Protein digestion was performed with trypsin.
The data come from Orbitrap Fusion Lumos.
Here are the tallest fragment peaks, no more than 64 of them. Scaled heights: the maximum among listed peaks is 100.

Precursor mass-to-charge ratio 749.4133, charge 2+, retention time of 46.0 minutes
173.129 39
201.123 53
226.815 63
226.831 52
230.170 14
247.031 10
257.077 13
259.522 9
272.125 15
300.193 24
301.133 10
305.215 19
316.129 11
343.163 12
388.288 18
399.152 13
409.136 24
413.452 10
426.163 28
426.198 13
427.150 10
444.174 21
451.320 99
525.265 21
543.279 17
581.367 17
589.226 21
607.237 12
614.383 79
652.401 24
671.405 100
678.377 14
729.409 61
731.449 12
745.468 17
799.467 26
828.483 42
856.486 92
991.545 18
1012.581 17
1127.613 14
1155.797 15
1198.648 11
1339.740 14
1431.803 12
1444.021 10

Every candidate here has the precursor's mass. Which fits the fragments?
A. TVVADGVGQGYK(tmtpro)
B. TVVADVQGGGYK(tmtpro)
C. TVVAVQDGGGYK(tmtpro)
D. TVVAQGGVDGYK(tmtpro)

Candidate A: TVVADGVGQGYK(tmtpro). b and y ions that find a matching peak: 11 for A, 8 for B, 7 for C and 7 for D.

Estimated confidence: 0.99
Fragment matches: [(451.32, "y1+"), (614.38, "y2+"), (671.41, "y3+"), (799.47, "y4+"), (856.49, "y5+"), (1012.58, "y7+"), (1127.61, "y8+"), (1198.65, "y9+"), (201.12, "b2+"), (300.19, "b3+"), (543.28, "b6+"), (525.27, "b6-H2O+"), (173.13, "a2+"), (272.13, "int. DGV"), (343.16, "int. VADG"), (305.22, "whole tag")]